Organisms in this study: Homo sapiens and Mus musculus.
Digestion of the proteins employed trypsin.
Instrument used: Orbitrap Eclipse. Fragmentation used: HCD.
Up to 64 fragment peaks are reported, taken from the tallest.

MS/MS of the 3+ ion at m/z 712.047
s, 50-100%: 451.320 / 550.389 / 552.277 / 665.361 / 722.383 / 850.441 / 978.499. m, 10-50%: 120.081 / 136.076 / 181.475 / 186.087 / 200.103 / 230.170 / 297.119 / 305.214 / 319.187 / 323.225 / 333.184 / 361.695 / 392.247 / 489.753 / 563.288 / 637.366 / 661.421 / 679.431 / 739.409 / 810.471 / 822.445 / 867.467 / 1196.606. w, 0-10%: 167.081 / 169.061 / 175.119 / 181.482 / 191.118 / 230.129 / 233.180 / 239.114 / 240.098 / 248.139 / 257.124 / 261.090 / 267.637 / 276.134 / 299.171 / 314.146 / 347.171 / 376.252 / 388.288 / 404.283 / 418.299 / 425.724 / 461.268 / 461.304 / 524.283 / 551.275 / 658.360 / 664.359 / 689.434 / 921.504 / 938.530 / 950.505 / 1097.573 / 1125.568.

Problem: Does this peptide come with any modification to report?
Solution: Yes. Mods: a TMTpro tag on the N-terminus, carbamidomethylation on C2 and a TMTpro tag on K13.

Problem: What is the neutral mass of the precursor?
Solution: Computed: 2133.119 Da. Method: (m/z − 1.00728) × 3.

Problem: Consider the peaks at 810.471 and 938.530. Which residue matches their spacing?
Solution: Gap of 128.059 observed, consistent with residue mass 128.059 for glutamine (Q).

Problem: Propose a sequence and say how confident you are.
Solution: [TMTpro]-SC[Carbamidomethyl]IGQQFAQMEVK[TMTpro]
Certainty: near certain, 99%

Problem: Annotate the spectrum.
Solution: [(451.320, "y1+"), (550.389, "y2+"), (679.431, "y3+"), (810.471, "y4+"), (938.530, "y5+"), (392.247, "b1+"), (552.277, "b2+"), (665.361, "b3+"), (722.383, "b4+"), (850.441, "b5+"), (978.499, "b6+"), (1125.568, "b7+"), (1196.606, "b8+"), (661.421, "y3-H2O+"), (921.504, "y5-NH3+"), (524.283, "a2+"), (637.366, "a3+"), (822.445, "a5+"), (950.505, "a6+"), (1097.573, "a7+"), (186.087, "internal GQ"), (200.103, "internal AQ"), (248.139, "internal QF-CO"), (257.124, "internal QQ"), (261.090, "internal ME"), (276.134, "internal QF"), (299.171, "internal IGQ"), (314.146, "internal GQQ"), (347.171, "internal QFA"), (120.081, "immonium F"), (305.214, "cleaved tag")]